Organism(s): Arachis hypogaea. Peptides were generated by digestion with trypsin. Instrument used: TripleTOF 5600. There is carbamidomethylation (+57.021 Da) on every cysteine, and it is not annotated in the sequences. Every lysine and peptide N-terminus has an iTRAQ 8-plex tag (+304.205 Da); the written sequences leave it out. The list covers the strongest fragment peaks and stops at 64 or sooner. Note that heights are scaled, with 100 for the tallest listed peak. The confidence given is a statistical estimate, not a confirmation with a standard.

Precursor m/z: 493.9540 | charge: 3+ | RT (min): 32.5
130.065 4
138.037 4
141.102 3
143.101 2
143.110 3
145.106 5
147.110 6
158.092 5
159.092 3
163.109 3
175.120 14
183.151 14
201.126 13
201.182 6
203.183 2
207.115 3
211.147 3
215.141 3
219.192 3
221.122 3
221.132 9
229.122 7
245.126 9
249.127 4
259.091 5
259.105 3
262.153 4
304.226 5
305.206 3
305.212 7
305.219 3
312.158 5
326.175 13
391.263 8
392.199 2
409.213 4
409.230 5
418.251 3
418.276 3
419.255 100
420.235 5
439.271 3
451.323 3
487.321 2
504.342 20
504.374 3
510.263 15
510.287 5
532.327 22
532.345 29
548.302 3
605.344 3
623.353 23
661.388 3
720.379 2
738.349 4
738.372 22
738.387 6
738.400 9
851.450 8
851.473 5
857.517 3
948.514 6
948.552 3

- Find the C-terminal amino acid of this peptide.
  That is arginine (R).

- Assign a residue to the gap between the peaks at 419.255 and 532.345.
  Spacing 113.090 -> leucine or isoleucine (L/I), residue mass 113.084.

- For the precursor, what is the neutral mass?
  Computed: 1478.840 Da. Method: (m/z − 1.00728) × 3.

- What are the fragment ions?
  y_1 +R (175.12), y_2 +S (262.15), y_3 +F (409.21), y_4 +T (510.26), y_5 +I (623.35), y_6 +D (738.37), y_7 +I (851.47), y_8 +P (948.51), b_1 +N (419.26), b_2 +L (532.35), b_5 +PID (857.52), y_1-NH3 (158.09), y_2-NH3 (245.13), y_3-NH3 (392.20), y_5-H2O (605.34), y_6-H2O (720.38), a_1 (391.26), a_2 (504.34), int. LP-CO (183.15), int. LP (211.15), int. IT (215.14), tag ion (305.21)

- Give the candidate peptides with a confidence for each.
  #1 NLPIDITFSR - 99%

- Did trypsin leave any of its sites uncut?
  Zero.